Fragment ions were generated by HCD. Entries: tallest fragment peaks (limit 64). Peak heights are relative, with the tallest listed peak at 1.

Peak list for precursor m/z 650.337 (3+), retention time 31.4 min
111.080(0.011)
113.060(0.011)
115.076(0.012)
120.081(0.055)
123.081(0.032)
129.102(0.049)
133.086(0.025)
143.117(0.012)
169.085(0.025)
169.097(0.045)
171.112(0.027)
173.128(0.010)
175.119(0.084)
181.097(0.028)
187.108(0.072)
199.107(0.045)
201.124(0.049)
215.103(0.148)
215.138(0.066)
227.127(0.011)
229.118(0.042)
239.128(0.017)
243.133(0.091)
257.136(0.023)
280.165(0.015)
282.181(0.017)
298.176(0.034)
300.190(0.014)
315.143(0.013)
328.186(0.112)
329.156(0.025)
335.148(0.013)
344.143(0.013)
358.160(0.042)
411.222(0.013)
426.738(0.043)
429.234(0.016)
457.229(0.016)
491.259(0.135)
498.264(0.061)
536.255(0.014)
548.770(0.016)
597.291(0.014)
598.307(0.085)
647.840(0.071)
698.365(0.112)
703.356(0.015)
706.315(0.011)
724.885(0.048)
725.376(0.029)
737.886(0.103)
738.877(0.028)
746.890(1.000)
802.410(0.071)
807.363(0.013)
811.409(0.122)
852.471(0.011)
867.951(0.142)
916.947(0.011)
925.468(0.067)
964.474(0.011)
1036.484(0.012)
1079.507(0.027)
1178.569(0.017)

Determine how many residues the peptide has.
Peptide length = 17 residues.

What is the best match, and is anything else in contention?
VDLEPTVVDEVRTGTYR (prob. 99%)

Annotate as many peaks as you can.
y1: 175.12
y7: 852.47
y7²⁺: 426.74
y8²⁺: 491.26
y9²⁺: 548.77
y10²⁺: 598.31
y11²⁺: 647.84
y12²⁺: 698.37
y13²⁺: 746.89
y14²⁺: 811.41
y15²⁺: 867.95
y16²⁺: 925.47
b2: 215.10
b3: 328.19
b4: 457.23
y10-NH3: 1178.57
y13-H2O²⁺: 737.89
y14-H2O²⁺: 802.41
y16-NH3²⁺: 916.95
a2: 187.11
a3: 300.19
a4: 429.23
internal PT-CO: 171.11
internal TV-CO: 173.13
internal PT-H2O: 181.10
internal PT: 199.11
internal TV: 201.12
internal LE-CO: 215.14
internal DL: 229.12
internal LE: 243.13
internal PTV-H2O: 280.17
internal PTV: 298.18
internal VDE: 344.14
internal DLE: 358.16

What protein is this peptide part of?
Tubulin alpha-3C chain (TUBA3C, P0DPH7), residues 68 to 84; number of other genes with the same peptide: 2.